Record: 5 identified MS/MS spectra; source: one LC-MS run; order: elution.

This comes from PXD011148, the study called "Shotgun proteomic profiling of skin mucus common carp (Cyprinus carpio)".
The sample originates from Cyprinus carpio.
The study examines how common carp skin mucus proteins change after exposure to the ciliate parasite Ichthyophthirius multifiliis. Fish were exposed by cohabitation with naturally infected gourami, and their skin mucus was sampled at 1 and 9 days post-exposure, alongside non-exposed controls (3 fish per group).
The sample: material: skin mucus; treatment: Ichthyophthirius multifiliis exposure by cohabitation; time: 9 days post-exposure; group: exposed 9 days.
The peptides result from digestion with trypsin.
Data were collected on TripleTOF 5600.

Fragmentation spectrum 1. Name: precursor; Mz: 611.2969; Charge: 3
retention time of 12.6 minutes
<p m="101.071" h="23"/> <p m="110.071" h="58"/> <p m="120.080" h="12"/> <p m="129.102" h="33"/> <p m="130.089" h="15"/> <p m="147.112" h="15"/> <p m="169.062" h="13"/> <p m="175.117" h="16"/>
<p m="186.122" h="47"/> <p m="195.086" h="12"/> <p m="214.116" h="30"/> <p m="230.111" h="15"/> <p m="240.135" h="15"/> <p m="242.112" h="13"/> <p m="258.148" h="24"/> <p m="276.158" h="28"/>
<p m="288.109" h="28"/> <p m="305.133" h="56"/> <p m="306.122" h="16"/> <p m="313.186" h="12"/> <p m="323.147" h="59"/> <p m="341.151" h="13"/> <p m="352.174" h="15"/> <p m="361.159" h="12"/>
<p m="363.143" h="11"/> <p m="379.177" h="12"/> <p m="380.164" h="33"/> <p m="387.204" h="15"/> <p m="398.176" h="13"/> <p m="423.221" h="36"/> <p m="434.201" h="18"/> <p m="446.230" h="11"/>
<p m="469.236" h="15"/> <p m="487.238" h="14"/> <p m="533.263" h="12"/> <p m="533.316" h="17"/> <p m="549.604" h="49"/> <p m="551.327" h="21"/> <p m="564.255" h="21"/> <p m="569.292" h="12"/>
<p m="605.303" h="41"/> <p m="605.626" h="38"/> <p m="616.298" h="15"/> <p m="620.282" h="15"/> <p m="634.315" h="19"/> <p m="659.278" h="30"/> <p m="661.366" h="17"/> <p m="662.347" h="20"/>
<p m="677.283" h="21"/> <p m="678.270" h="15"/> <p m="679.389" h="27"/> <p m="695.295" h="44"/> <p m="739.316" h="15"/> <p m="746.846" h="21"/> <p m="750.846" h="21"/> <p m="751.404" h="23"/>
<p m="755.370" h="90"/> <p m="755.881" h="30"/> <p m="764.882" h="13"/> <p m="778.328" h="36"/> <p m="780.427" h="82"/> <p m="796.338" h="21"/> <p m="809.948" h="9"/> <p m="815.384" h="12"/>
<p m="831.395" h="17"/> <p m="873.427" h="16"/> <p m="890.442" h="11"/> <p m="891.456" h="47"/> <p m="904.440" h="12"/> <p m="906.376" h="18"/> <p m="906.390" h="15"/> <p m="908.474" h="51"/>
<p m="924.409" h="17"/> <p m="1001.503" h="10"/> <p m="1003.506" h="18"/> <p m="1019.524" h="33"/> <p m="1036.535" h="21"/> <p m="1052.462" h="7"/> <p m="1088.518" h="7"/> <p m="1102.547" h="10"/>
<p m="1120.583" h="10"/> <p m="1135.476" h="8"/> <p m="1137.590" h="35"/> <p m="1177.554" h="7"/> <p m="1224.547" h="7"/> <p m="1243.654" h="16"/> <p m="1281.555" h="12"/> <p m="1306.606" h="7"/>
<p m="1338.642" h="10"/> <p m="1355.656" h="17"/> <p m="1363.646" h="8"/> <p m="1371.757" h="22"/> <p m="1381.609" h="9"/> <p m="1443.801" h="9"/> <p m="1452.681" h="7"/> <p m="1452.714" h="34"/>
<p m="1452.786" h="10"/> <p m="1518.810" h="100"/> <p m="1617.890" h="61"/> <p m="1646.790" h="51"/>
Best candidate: GQHGPSMTQQTQKFEK
Estimated probability: 99%
Ions assigned:
| m/z | ion |
|---|---|
| 101.071 | immonium Q |
| 110.071 | immonium H |
| 120.080 | immonium F |
| 129.102 | y1-H2O |
| 130.089 | y1-NH3 |
| 147.112 | y1 |
| 169.062 | b2-NH3 |
| 195.086 | internal HG |
| 230.111 | b5-H2O^2 |
| 242.112 | internal GPS |
| 258.148 | y2-H2O |
| 276.158 | y2 |
| 305.133 | b3-H2O |
| 306.122 | b3-NH3 |
| 323.147 | b3 |
| 352.174 | a4 |
| 363.143 | b4-NH3 |
| 380.164 | b4 |
| 423.221 | y3 |
| 446.230 | y7-NH3^2 |
| 533.316 | y4-H2O |
| 549.604 | y14^3 |
| 551.327 | y4 |
| 564.255 | b6 |
| 569.292 | y9^2 |
| 605.303 | p-H2O^3 |
| 605.626 | p-NH3^3 |
| 661.366 | y5-H2O |
| 662.347 | y5-NH3 |
| 677.283 | b7-H2O |
| 678.270 | b7-NH3 |
| 679.389 | y5 |
| 695.295 | b7 |
| 746.846 | y13-NH3^2 |
| 755.370 | y13^2 |
| 778.328 | b8-H2O |
| 780.427 | y6 |
| 796.338 | b8 |
| 815.384 | y14-NH3^2 |
| 891.456 | y7-NH3 |
| 906.390 | b9-H2O |
| 908.474 | y7 |
| 924.409 | b9 |
| 1019.524 | y8-NH3 |
| 1036.535 | y8 |
| 1052.462 | b10 |
| 1120.583 | y9-NH3 |
| 1135.476 | b11-H2O |
| 1137.590 | y9 |
| 1281.555 | b12 |
| 1338.642 | y11-NH3 |
| 1355.656 | y11 |
| 1452.714 | y12 |
| 1646.790 | y14 |

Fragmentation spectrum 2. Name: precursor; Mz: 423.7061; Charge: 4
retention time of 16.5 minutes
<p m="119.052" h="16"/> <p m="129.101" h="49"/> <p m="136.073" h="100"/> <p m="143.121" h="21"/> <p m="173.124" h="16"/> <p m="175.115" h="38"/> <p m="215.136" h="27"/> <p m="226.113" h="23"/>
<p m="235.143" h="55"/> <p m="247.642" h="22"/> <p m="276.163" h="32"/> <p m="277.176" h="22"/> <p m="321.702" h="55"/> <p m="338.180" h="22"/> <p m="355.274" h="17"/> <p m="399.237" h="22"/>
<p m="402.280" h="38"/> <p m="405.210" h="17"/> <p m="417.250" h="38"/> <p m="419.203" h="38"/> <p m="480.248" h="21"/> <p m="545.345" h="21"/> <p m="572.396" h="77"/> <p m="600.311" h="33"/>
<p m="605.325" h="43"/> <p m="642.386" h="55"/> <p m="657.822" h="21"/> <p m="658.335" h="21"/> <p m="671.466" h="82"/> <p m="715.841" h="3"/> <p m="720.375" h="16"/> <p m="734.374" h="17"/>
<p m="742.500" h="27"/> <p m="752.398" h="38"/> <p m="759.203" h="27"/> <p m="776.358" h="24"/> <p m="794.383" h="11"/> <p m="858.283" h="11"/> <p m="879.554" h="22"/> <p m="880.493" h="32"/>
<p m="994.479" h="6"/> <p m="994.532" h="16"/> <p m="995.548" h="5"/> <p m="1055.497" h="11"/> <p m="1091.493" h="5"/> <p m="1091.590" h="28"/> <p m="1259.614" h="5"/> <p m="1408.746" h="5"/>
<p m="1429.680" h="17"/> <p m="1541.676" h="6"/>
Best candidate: YVDDC[+57.0215]C[+57.0215]HAVAVVKR
Estimated probability: 99%
Ions assigned:
| m/z | ion |
|---|---|
| 235.143 | a2 |
| 402.280 | y3 |
| 419.203 | p-H2O^4 |
| 572.396 | y5 |
| 600.311 | y10^2 |
| 657.822 | y11^2 |
| 671.466 | y6 |
| 742.500 | y7 |
| 879.554 | y8 |
| 1429.680 | y12 |

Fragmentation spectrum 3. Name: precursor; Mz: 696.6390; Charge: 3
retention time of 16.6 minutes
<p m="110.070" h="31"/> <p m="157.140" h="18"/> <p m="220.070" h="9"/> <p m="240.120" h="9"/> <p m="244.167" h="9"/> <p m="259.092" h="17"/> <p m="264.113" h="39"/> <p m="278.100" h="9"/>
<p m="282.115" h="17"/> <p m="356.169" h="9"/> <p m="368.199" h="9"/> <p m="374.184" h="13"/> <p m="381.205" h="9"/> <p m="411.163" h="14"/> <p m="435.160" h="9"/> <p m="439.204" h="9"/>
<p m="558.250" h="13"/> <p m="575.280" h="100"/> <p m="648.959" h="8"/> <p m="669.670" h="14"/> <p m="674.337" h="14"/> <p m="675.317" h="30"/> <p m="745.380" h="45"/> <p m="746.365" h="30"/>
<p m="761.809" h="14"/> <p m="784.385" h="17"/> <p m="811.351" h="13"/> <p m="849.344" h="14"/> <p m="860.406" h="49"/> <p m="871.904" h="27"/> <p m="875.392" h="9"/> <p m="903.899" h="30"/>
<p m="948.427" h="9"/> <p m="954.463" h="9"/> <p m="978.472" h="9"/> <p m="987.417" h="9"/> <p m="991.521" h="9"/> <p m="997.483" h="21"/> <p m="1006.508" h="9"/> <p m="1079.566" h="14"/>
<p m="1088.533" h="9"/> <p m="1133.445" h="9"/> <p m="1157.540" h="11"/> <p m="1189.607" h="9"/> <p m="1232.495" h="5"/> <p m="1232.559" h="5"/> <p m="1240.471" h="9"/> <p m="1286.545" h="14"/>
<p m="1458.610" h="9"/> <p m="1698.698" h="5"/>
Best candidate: SGHGQVAFM[+15.9949]C[+57.0215]HDAVPSSER
Estimated probability: 99%
Ions assigned:
| m/z | ion |
|---|---|
| 110.070 | immonium H |
| 264.113 | b3-H2O |
| 282.115 | b3 |
| 558.250 | y5-NH3 |
| 575.280 | y5 |
| 674.337 | y6 |
| 745.380 | y7 |
| 761.809 | y13^2 |
| 784.385 | b8 |
| 811.351 | y14^2 |
| 849.344 | b16^2 |
| 860.406 | y8 |
| 875.392 | y15^2 |
| 903.899 | y16^2 |
| 997.483 | y9 |
| 1286.545 | y11-H2O |

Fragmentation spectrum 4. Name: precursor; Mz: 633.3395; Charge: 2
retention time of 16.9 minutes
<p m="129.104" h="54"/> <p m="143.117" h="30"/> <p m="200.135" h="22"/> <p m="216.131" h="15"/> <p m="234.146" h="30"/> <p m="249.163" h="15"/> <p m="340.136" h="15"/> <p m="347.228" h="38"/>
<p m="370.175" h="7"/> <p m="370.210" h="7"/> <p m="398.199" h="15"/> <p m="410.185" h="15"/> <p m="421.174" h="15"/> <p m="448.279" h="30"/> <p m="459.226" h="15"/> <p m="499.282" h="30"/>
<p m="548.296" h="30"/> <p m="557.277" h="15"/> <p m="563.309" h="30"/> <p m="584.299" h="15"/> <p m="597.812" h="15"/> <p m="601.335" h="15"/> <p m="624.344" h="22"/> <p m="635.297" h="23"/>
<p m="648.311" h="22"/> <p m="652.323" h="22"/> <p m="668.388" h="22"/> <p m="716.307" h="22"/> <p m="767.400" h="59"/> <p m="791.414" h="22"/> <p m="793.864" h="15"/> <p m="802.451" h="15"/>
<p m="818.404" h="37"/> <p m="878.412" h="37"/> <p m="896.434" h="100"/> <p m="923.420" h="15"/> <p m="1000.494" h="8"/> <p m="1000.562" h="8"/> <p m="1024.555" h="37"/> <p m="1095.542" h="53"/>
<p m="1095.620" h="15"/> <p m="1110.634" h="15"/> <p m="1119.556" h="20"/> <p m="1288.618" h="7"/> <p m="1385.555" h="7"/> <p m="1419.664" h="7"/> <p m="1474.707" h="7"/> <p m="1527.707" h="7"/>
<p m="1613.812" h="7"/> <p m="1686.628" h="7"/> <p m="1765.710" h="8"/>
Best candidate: AVAKEGFDTISK
Estimated probability: 99%
Ions assigned:
| m/z | ion |
|---|---|
| 143.117 | a2 |
| 216.131 | y2-H2O |
| 234.146 | y2 |
| 347.228 | y3 |
| 421.174 | internal GFDT |
| 448.279 | y4 |
| 499.282 | b5 |
| 548.296 | y10^2 |
| 563.309 | y5 |
| 597.812 | y11^2 |
| 624.344 | p-H2O^2 |
| 767.400 | y7 |
| 818.404 | b8 |
| 878.412 | y8-H2O |
| 896.434 | y8 |
| 1119.556 | b11 |

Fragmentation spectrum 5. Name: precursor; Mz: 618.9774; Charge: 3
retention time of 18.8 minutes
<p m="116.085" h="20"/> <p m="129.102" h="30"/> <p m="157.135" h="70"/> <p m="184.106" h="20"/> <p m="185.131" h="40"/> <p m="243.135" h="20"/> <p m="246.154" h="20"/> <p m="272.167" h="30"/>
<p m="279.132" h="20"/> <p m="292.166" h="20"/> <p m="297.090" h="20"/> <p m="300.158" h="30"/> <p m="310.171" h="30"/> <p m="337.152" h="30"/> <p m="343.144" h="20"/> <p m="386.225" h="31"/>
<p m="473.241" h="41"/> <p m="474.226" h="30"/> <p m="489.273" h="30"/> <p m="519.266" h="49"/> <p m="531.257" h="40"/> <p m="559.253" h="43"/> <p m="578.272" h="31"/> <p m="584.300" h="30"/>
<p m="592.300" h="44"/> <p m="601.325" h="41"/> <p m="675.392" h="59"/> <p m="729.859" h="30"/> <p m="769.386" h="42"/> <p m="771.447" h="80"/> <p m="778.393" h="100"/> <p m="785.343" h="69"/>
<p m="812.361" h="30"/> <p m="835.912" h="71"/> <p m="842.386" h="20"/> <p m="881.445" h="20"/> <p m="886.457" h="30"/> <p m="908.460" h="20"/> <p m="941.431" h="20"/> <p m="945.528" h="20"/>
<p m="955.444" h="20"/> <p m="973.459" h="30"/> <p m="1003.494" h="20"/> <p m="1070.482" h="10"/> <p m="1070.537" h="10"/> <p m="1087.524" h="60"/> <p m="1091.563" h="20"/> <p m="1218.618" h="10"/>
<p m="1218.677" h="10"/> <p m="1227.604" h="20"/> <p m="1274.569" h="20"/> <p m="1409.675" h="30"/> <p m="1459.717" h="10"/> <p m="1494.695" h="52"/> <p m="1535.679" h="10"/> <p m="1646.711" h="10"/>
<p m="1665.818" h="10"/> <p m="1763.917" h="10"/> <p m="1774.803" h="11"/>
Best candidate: ALDPENKNSDGIKYYK
Estimated probability: 99%
Ions assigned:
| m/z | ion |
|---|---|
| 129.102 | y1-H2O |
| 157.135 | a2 |
| 185.131 | b2 |
| 292.166 | y2-H2O |
| 300.158 | b3 |
| 310.171 | y2 |
| 386.225 | y6^2 |
| 473.241 | y3 |
| 519.266 | y13^3 |
| 584.300 | y4-NH3 |
| 601.325 | y4 |
| 729.859 | y12^2 |
| 769.386 | y13-H2O^2 |
| 771.447 | y6 |
| 778.393 | y13^2 |
| 835.912 | y14^2 |
| 886.457 | y7 |
| 1087.524 | y9 |